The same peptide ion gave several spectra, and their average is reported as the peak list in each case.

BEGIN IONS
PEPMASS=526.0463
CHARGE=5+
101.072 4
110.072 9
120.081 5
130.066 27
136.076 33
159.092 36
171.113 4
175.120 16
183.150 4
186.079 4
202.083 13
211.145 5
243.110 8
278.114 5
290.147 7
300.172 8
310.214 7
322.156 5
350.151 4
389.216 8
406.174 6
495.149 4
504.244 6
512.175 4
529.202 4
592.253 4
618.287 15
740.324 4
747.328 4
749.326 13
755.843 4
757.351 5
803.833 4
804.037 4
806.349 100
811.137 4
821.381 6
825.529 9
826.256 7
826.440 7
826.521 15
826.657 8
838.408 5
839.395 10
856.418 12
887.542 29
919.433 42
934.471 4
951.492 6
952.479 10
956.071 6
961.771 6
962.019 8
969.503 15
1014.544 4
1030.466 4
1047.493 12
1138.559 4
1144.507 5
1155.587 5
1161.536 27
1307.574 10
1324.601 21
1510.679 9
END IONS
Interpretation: M[Oxidation]SNNGSSPLVLWYNQLGMNDVDR (prob. 0.98)
Elemental formula: C111H172N32O38S2
Order taken from the database: M1-L11
What each peak is: Q immonium 101.072 | Y immonium 136.076 | W immonium 159.092 | int LG 171.113 | y1 175.120 | int PL-CO 183.150 | int SN 202.083 | int PL 211.145 | int NQ 243.110 | int YN 278.114 | y2 290.147 | int LW 300.172 | int PLV 310.214 | int WY-CO 322.156 | int WY 350.151 | y3 389.216 | int YNQ 406.174 | y4 504.244 | int WYNQ 592.253 | y5 618.287 | y12-NH3^2 747.328 | y6 749.326 | y12^2 755.843 | y7 806.349 | y8 919.433 | y9-NH3 1030.466 | y9 1047.493 | y10-NH3 1144.507 | y10 1161.536 | y11-NH3 1307.574 | y11 1324.601 | y12 1510.679

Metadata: In terms of species, the sample is from Escherichia coli. Peptide fragmentation: HCD.